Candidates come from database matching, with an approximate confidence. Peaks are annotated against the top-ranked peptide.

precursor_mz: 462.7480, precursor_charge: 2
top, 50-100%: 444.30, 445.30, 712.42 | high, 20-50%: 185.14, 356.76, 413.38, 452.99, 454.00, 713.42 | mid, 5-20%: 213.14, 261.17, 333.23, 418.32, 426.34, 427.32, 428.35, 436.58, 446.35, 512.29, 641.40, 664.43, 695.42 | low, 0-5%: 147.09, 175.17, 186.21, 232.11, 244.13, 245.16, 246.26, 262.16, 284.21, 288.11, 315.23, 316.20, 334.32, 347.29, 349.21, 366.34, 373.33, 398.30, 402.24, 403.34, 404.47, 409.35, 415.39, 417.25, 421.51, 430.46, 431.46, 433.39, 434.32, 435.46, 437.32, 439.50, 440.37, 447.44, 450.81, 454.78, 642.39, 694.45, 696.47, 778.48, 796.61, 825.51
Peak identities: {"147.09": "y1", "185.14": "a2", "213.14": "b2", "261.17": "y2", "284.21": "b3", "356.76": "y6^2", "398.30": "y3", "413.38": "b4 or y7^2", "512.29": "y4", "641.40": "y5", "642.39": "y5+i", "664.43": "b6", "694.45": "y6-H2O", "695.42": "y6-NH3", "696.47": "y6-NH3+i", "712.42": "y6", "713.42": "y6+i", "778.48": "b7", "825.51": "y7"}
Leading candidate: VIAENHNK (0.99)
Formula: C39H65N13O13 | Calculated monoisotopic mass: 923.4825 Da | Precursor error: -1.1 ppm | Explained intensity: 41% | Bonds covered: 7 of 7 | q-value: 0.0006 | Source protein: asparagine synthase (glutamine-hydrolyzing) (SAMN02745229_01329, A0A1M5XV30) | Position in protein: 421-428 | Taxon: Butyrivibrio fibrisolvens | Stretches of unproven order: none

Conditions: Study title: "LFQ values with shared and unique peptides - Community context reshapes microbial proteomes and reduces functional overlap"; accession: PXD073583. The sample: medium: YCFA medium. enzyme=trypsin. The experiment used CID for fragmentation. Fragments were measured at unit resolution, so match them within 0.5 m/z.